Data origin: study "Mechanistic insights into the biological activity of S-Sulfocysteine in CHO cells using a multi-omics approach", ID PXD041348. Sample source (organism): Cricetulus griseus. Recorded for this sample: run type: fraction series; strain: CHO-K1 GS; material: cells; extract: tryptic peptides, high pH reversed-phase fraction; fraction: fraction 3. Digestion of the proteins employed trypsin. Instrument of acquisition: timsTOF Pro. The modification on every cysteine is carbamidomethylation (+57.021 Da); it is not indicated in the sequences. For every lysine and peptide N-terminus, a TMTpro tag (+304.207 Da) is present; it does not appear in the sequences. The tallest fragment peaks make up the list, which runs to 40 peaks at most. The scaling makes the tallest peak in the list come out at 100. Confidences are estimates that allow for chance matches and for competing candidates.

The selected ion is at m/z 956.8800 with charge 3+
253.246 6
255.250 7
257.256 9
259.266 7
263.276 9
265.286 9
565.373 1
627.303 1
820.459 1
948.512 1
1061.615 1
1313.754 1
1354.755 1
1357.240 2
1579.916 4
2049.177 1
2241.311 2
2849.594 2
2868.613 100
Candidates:
1) MGLVDQLVEPLGPGVKPPEER, probability 0.90
Modifications: only the fixed ones; Mass error: +3.7 ppm; Taxon: Cricetulus griseus; Observed mass: 2867.618 Da; Residues whose order the peaks leave open: M1-D5, V8-E9, P10-K16, P17-R21
Identified fragments:
627.303: y5
1579.916: y12
2049.177: y16
820.459: b5
948.512: b6
1061.615: b7
2868.613: parent